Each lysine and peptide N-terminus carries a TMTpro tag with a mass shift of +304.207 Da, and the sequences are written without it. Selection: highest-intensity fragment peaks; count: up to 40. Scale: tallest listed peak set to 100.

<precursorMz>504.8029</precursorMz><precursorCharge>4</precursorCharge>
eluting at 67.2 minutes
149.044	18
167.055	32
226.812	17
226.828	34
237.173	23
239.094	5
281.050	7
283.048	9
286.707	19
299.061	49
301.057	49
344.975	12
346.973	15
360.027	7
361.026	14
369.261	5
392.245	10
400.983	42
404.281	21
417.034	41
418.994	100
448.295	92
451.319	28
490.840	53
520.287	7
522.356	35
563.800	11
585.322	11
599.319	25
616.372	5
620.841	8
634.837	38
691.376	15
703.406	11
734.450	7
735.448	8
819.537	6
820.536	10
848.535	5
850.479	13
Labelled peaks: 634.837 -> b9 2+ | 522.356 -> y2 | 451.319 -> y1 | 599.319 -> b8 2+ | 691.376 -> b10 2+ | 563.800 -> b7 2+ | 520.287 -> b6 2+
Ranked matches:
* GRPYFNSAALIAK	confident
Molecular formula: C81[13C]14H152N20[15N]4O23 | Theoretical neutral mass: 2015.1813 Da | Bond coverage: 7 of 12 | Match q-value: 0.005 | Protein: Glutamine-dependent NAD(+) synthetase (nadE, Q6MGT5) | Measured neutral mass: 2015.182 Da

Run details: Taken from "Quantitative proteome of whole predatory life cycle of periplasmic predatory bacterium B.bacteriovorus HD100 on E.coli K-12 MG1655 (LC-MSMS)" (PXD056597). The sample was obtained from Bdellovibrio bacteriovorus HD100. Experimental condition: strain: HD100 and K-12 MG1655; material: cell pellet; genotype: wild type; medium: Ca/HEPES buffer. Protein cleavage by trypsin. Tandem mass spectra were obtained on Orbitrap Fusion Lumos.